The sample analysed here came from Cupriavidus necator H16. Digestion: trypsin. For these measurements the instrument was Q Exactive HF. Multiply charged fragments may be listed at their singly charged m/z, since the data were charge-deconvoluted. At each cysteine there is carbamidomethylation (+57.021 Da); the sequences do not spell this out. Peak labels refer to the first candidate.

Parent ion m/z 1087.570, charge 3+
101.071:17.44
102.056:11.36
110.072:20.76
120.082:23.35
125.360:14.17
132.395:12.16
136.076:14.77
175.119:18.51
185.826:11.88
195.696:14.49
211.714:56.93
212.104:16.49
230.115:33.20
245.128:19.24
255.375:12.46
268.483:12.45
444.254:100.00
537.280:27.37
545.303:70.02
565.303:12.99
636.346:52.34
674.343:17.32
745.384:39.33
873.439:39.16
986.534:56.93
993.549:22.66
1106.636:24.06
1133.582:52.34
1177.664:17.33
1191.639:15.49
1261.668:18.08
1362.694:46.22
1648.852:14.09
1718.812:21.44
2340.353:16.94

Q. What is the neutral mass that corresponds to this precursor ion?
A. The m/z less the proton mass (1.00728), all multiplied by 3, is 3259.688 Da.

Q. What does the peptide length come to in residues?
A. A total of 29 residues.

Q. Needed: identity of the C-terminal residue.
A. Arginine, symbol R.

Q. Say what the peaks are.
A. 101.071 is imm(Q), 102.056 is imm(E), 110.072 is imm(H), 120.082 is imm(F), 136.076 is imm(Y), 175.119 is y1, 212.104 is int TQ-H2O, 230.115 is int TQ, 245.128 is int PF, 444.254 is y4, 537.280 is b5, 545.303 is y5, 636.346 is b6, 674.343 is y6, 745.384 is y7, 873.439 is y8, 986.534 is y9, 993.549 is b9, 1106.636 is b10, 1133.582 is y10, 1177.664 is b11, 1261.668 is y11, 1362.694 is y12

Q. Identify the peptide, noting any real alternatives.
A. ATVHQVPFLLATQIESYTQFLQAETPTAR - 99%

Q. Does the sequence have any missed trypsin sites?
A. No missed sites.

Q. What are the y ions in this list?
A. y1, y4, y5, y6, y7, y8, y9, y10, y11 and y12.

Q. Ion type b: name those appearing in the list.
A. b5, b6, b9, b10 and b11.

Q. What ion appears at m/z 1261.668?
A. The peak at m/z 1261.668 is y11: the last 11 residues (QFLQAETPTAR), charge 1+.